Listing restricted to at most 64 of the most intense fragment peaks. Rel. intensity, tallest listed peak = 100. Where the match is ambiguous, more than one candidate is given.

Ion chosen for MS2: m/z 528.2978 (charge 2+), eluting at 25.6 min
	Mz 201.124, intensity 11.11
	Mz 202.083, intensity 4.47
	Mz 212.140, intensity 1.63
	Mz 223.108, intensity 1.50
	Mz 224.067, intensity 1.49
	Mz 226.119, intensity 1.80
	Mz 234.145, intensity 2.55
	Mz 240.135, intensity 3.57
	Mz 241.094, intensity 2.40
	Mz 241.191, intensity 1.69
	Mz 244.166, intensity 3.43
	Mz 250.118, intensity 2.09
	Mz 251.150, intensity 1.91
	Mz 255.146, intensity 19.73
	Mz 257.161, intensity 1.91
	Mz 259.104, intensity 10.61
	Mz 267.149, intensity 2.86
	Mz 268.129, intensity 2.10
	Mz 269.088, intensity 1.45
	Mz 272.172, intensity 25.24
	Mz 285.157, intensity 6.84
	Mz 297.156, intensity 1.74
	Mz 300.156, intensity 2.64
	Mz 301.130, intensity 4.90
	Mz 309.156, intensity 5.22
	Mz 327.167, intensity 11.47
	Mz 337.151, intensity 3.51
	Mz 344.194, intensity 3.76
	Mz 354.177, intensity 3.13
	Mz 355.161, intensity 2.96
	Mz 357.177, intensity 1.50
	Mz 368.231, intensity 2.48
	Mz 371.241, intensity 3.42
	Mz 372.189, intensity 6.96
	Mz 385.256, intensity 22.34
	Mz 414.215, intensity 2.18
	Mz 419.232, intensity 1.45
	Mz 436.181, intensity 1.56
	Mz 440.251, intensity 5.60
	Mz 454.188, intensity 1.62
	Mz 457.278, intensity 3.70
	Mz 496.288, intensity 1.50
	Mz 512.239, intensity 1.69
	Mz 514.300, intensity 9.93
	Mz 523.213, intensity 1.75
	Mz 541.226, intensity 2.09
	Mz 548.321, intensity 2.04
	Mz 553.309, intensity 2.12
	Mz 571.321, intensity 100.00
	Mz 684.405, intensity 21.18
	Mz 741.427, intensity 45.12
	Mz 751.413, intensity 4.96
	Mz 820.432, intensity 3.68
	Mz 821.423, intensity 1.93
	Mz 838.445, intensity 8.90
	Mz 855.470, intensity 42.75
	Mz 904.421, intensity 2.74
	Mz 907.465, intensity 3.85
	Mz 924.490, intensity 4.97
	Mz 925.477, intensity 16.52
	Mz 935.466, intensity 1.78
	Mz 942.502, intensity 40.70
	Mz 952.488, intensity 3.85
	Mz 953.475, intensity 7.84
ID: LSNGLGEIPR, probability 99%
Molecular formula: C45H78N14O15
Matched intensity: 79%
Bonds covered: 8 of 9
From protein: Arylphorin-like (LOC113516215, A0ABM3N0F0)
Residues: 282-291
Order not fixed by the main ion series: P9-R10
Fragment ions: {"y5": 571.321, "y7": 741.427, "y8": 855.470, "y9": 942.502, "y2": 272.172, "y3": 385.256, "y6": 684.405, "y2-NH3": 255.146, "y9-NH3": 925.477, "b2": 201.124, "internal SNG": 259.104, "y4": 514.300, "y8-NH3": 838.445, "b4": 372.189, "internal NGL": 285.157, "y9-H2O": 924.490, "internal SN": 202.083, "a4": 344.194, "b4-H2O": 354.177, "b4-NH3": 355.161, "internal LGE": 300.156, "y3-NH3": 368.231, "internal SNG-H2O": 241.094, "y5-H2O": 553.309, "b3-H2O": 297.156, "y4-H2O": 496.288, "internal GLGE": 357.177, "y8-H2O^2": 419.232}

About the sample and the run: Organism: Galleria mellonella. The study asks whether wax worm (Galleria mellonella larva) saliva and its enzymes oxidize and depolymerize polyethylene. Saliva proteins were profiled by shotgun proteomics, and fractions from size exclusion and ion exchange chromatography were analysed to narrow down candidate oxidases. Sample conditions: material: saliva; time: larva; medium: beeswax. Proteins were subjected to digestion with trypsin. Spectrometer: Q Exactive HF.